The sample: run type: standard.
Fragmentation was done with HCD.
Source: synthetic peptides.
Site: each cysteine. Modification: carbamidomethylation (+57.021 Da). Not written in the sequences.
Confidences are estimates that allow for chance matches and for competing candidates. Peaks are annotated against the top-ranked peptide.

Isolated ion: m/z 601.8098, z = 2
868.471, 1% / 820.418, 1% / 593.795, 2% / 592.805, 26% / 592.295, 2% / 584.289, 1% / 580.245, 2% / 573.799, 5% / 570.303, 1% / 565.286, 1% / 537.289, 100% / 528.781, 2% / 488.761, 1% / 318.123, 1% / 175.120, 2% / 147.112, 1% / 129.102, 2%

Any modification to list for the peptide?
None.

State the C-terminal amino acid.
Arginine, written R.

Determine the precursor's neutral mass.
1201.605 Da. Working: subtract the proton mass 1.00728 from the m/z, then multiply by 2.

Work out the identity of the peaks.
m/z 175.120: y1
m/z 318.123: y2-NH3
m/z 488.761: y7++
m/z 528.781: y8-NH3++
m/z 537.289: y8++
m/z 592.805: prec-H2O++
m/z 820.418: y6
m/z 868.471: b7

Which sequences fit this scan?
EPRMQIICR [secure]

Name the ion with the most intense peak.
The peak at m/z 537.289 is the ion y8++, which here means the last 8 residues (PRMQIICR), charge 2+.

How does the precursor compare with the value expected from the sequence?
The calculated m/z is 601.8103, so the error is -0.8 ppm.

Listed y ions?
y1, y6, y7 and y8.

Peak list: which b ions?
b7.